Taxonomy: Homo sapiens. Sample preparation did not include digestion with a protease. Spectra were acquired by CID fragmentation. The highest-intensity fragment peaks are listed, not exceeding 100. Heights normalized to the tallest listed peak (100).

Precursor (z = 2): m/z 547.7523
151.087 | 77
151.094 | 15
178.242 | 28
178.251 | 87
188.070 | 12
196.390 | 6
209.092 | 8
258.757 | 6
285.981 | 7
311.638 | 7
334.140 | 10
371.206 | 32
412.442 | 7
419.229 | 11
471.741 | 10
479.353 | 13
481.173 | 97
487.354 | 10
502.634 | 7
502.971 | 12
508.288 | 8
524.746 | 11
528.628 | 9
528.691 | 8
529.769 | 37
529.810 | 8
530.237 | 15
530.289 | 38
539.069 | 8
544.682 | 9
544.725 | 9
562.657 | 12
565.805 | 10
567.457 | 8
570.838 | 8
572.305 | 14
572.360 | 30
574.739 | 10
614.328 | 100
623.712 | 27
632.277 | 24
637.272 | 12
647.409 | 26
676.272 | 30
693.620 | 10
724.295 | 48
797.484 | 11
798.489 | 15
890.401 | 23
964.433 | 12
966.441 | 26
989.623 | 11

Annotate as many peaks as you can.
[(334.140, "y2"), (371.206, "b3"), (481.173, "y3"), (614.328, "b6"), (724.295, "y6"), (890.401, "b8")]

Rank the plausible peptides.
LAWSGVM[Oxidation]EW (high, 99%)